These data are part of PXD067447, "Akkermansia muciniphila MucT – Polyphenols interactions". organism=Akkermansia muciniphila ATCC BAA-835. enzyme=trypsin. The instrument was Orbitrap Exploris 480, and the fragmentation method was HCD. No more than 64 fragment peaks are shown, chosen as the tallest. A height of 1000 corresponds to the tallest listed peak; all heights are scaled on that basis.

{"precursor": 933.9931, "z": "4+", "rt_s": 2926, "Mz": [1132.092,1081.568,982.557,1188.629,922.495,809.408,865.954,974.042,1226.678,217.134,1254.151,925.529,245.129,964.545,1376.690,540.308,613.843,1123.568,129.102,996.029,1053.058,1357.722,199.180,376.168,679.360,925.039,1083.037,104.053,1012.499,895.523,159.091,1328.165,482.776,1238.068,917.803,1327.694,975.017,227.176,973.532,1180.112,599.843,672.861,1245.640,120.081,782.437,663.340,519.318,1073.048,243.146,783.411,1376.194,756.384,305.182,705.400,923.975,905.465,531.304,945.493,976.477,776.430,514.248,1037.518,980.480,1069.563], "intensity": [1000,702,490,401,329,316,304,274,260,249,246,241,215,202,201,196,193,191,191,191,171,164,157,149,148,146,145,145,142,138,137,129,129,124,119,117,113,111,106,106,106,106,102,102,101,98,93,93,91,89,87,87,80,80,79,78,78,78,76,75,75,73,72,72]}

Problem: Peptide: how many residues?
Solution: The peptide has 33 residues.

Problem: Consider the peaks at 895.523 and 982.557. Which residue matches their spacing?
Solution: The difference is 87.034, which corresponds to serine (S), residue mass 87.032.

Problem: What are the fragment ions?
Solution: 104.053 -> immonium M, 120.081 -> immonium F, 129.102 -> y1-H2O, 159.091 -> immonium W, 199.180 -> a2, 217.134 -> int(PF-CO), 227.176 -> b2, 243.146 -> int(NK), 245.129 -> int(PF), 305.182 -> y3, 376.168 -> int(PFM), 482.776 -> b9-H2O(2+), 514.248 -> int(PTDLS), 519.318 -> y5, 531.304 -> b10-H2O(2+), 540.308 -> b10(2+), 613.843 -> b11(2+), 672.861 -> y11(2+), 679.360 -> b12(2+), 705.400 -> y6, 776.430 -> y7, 782.437 -> b7, 809.408 -> y14(2+), 865.954 -> y15(2+), 895.523 -> b8, 917.803 -> y24(3+), 922.495 -> y16(2+), 945.493 -> b17(2+), 964.545 -> b9-H2O, 982.557 -> b9, 996.029 -> y17(2+), 1053.058 -> y18(2+), 1073.048 -> y19-NH3(2+), 1081.568 -> y19(2+), 1123.568 -> y20-NH3(2+), 1132.092 -> y20(2+), 1180.112 -> y21-NH3(2+), 1188.629 -> y21(2+), 1226.678 -> b11, 1245.640 -> y22-NH3(2+), 1254.151 -> y22(2+), 1327.694 -> y23(2+), 1357.722 -> b12, 1376.194 -> y24(2+), 1376.690 -> y24(2+) 13C

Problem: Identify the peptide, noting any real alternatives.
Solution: LLNKPTDLSPFMITGNFLLGTDFRHQAWTLTGK (0.99)

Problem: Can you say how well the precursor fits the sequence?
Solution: Theory gives m/z 933.9947; the error is then -1.7 ppm.

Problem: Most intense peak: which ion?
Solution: The ion y20(2+) accounts for m/z 1132.092: the last 20 residues (TGNFLLGTDFRHQAWTLTGK), charge 2+.